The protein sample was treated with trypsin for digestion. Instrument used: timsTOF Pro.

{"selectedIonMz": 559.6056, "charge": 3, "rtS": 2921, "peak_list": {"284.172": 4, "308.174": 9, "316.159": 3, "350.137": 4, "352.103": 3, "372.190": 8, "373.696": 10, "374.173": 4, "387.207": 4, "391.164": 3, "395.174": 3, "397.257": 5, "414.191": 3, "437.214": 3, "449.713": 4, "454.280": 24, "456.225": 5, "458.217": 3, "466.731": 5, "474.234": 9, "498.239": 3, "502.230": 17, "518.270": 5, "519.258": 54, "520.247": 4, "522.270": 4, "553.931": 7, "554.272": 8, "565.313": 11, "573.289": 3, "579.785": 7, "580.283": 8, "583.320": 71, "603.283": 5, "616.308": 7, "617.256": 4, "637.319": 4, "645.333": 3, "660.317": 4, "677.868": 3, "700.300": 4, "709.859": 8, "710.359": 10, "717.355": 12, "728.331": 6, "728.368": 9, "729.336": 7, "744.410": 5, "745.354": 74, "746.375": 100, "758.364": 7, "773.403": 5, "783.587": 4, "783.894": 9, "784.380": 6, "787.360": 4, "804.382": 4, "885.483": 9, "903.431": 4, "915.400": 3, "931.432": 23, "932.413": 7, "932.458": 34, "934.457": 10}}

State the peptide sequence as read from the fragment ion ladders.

Taking the precursor at m/z 559.6056 with its charge of 3+, we get a neutral mass of 1675.795 Da.

Stepping through the y ions from the C-terminus, beginning from water plus a proton (19.018):
y2 284.172: +265.154 = a gap that may be H + K (this step gives no order)
y3 397.257: +113.085 = L/I
y4 454.280: +57.023 = G
y5 583.320: +129.040 = E
y6 746.375: +163.055 = Y
y7 932.458: +186.083 = W
From the last y ion up to MH+: 744.34 = a stretch that the mass alone does not identify

b ladder (N-terminus first), start = proton (1.007):
b? 372.190: +371.183 = a stretch that the mass alone does not identify
b? 519.258: +147.068 = F
b? 616.308: +97.050 = P
b? 745.354: +129.046 = E
b? 931.432: +186.078 = W

Sequence with mass gaps: <371.183>FPEWYEGL<265.154>. Read L as L or I.

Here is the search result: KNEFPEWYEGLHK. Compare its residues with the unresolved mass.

The gap of 371.183 is KNE, calculated 371.180.
The gap of 265.154 is HK, calculated 265.154.
Whole peptide: calculated 1675.799 Da, measured 1675.795.

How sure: almost certain, 99%
Labelled peaks: 284.172 y2; 308.174 int. GLH; 350.137 int. YEG; 372.190 b3; 373.696 y6++; 374.173 int. EFP; 391.164 int. NEF; 397.257 y3; 437.214 int. EGLH; 454.280 y4; 458.217 y7-NH3++; 466.731 y7++; 502.230 b4-NH3; 519.258 b4; 553.931 precursor-NH3+++; 565.313 y5-H2O; 579.785 y9++; 580.283 y9++ 13C; 583.320 y5; 616.308 b5; 717.355 a6; 728.331 b6-NH3; 728.368 y6-H2O; 745.354 b6; 746.375 y6; 931.432 b7; 932.458 y7